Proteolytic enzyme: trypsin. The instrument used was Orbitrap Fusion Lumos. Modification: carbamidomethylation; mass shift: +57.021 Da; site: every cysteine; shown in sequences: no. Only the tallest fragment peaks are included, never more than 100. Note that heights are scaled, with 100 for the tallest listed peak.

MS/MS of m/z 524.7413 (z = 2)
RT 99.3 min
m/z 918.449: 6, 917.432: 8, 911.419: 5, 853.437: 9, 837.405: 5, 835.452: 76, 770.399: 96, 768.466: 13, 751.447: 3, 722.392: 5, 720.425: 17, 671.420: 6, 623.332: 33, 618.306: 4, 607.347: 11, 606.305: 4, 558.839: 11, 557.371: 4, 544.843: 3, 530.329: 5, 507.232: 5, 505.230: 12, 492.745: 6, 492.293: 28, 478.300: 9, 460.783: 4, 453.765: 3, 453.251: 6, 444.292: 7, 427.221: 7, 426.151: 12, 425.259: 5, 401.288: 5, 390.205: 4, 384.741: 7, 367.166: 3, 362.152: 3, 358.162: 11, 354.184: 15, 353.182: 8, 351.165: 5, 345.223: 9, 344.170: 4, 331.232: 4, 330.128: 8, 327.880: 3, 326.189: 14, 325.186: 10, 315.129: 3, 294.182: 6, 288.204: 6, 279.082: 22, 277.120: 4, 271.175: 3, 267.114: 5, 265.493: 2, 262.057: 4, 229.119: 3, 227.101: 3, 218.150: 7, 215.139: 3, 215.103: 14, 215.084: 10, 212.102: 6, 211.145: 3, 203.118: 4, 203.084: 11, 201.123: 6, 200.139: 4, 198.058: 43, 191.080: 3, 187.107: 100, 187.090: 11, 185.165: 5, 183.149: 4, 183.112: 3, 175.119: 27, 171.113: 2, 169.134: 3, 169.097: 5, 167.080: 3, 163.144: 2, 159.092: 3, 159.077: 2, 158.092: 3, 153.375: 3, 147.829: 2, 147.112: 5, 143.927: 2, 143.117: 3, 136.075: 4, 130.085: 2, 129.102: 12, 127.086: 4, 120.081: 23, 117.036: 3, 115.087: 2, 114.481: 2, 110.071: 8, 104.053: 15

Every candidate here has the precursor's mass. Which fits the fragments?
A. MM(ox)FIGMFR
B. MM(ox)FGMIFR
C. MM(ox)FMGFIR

Option C. For the b and y ions, the match counts are 6 for A, 6 for B and 8 for C.

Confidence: strong
Runners-up: M(ox)MFMGFIR	very weak
Peak identities for the first candidate: y1+ at 175.12, y2+ at 288.20, y4+ at 492.29, y5+ at 623.33, y6+ at 770.40, y7+ at 917.43, b2+ at 279.08, b3+ at 426.15, y1-NH3+ at 158.09, y2-NH3+ at 271.18, y5-NH3+ at 606.31, y7-CH4SO+ at 853.44, b2-CH4SO+ at 215.08, b3-CH4SO+ at 362.15, precursor-CH4SO++ at 492.75, imm(M) at 104.05, imm(F) at 120.08
Probably mixed in: DVDLEFLAK, charge 2, m/z 525.28; its peaks: y1+ at 147.11, b2+ at 215.10, y2+ at 218.15, b3+ at 330.13, y3+ at 331.23, y4+ at 478.30, y5+ at 607.35, y6+ at 720.43, y7+ at 835.45